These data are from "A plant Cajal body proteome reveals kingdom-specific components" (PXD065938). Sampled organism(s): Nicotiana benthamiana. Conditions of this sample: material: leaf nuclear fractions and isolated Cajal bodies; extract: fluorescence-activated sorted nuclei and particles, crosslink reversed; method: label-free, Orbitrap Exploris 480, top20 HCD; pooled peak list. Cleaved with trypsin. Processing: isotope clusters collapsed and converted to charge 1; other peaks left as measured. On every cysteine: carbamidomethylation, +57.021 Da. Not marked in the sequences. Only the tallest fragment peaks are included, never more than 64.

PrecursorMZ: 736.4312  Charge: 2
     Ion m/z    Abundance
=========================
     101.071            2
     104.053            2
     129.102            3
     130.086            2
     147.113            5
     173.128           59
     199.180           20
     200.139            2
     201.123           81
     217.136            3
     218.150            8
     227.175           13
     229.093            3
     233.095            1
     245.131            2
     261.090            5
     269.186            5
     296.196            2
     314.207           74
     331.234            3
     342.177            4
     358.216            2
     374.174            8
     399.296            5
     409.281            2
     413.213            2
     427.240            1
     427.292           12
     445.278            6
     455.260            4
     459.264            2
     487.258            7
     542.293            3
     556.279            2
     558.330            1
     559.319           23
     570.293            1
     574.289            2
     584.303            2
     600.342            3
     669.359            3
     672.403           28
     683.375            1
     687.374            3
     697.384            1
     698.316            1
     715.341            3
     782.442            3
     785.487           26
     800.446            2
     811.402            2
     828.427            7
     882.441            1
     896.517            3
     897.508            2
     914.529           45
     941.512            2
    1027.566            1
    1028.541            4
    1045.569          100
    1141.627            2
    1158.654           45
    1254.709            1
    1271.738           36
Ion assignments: 147.113 = y1 +K; 218.150 = y2 +A; 331.234 = y3 +I; 445.278 = y4 +N; 559.319 = y5 +N; 672.403 = y6 +I; 785.487 = y7 +L; 914.529 = y8 +E; 1045.569 = y9 +M; 1158.654 = y10 +I; 1271.738 = y11 +L; 201.123 = b2 +TV; 314.207 = b3 +L; 427.292 = b4 +I; 558.330 = b5 +M; 687.374 = b6 +E; 1141.627 = b10; 1254.709 = b11 +I; 129.102 = y1-H2O; 130.086 = y1-NH3; 200.139 = y2-H2O; 542.293 = y5-NH3; 896.517 = y8-H2O; 897.508 = y8-NH3; 1028.541 = y9-NH3; 296.196 = b3-H2O; 409.281 = b4-H2O; 669.359 = b6-H2O; 782.442 = b7-H2O; 173.128 = a2; 399.296 = a4; 199.180 = internal LI-CO; 217.136 = internal IM-CO; 227.175 = internal LI; 229.093 = internal NN; 233.095 = internal ME-CO; 245.131 = internal IM; 261.090 = internal ME; 342.177 = internal INN; 358.216 = internal LIM; 374.174 = internal IME; 413.213 = internal NNIA; 455.260 = internal LINN; 487.258 = internal LIME; 104.053 = Imm-M
Potential peptides:
#1 TVLIMELINNIAK | 0.99
Elemental formula: C66H118N16O19S; Monoisotopic mass: 1470.8480 Da; Mass error: -0.1 ppm; Share of listed intensity explained: 94%; Neutral mass: 1470.848 Da; Order not shown by the fragments: T1-V2